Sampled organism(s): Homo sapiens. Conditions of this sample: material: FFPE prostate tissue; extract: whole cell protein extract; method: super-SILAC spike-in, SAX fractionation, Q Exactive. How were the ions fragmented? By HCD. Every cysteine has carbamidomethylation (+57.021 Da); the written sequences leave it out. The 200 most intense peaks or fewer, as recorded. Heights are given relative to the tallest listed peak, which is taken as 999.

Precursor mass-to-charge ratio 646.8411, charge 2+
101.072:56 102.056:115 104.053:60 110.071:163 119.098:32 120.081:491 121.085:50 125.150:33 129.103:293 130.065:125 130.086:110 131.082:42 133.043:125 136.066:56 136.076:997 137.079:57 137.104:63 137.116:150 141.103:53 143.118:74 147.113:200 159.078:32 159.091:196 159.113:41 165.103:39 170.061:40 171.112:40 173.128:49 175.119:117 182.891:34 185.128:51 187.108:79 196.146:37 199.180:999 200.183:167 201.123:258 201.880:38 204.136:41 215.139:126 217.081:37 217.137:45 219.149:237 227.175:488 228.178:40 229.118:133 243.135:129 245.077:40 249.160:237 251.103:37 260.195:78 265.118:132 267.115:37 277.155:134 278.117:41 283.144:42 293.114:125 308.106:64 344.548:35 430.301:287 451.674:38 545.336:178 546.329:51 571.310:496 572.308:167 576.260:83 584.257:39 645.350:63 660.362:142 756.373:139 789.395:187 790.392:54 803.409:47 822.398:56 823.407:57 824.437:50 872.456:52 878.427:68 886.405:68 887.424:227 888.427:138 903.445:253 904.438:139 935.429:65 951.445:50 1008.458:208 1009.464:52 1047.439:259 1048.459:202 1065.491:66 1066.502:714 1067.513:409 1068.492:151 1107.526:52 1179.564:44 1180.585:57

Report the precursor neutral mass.
A neutral mass of 1291.668 Da follows from (m/z − 1.00728) × 2.

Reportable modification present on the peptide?
Reportable modification: yes; deamidation on N7.

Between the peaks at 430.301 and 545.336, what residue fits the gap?
They sit 115.035 apart, and that matches asparagine (N) with deamidation (residue mass 115.027).

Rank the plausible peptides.
IIYNEDN(deam)GIIK 99%

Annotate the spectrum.
| m/z | ion |
|---|---|
| 147.11 | y1 |
| 260.20 | y2 |
| 430.30 | y4 |
| 545.34 | y5 |
| 660.36 | y6 |
| 789.40 | y7 |
| 903.45 | y8 |
| 1066.50 | y9 |
| 227.18 | b2 |
| 129.10 | y1-H2O |
| 130.09 | y1-NH3 |
| 886.41 | y8-NH3 |
| 199.18 | a2 |
| 102.06 | E immonium |
| 136.08 | Y immonium |
| 137.08 | Y immonium isotope |
| 200.18 | a2 isotope |
| 228.18 | b2 isotope |
| 790.39 | y7 isotope |
| 1067.51 | y9 isotope |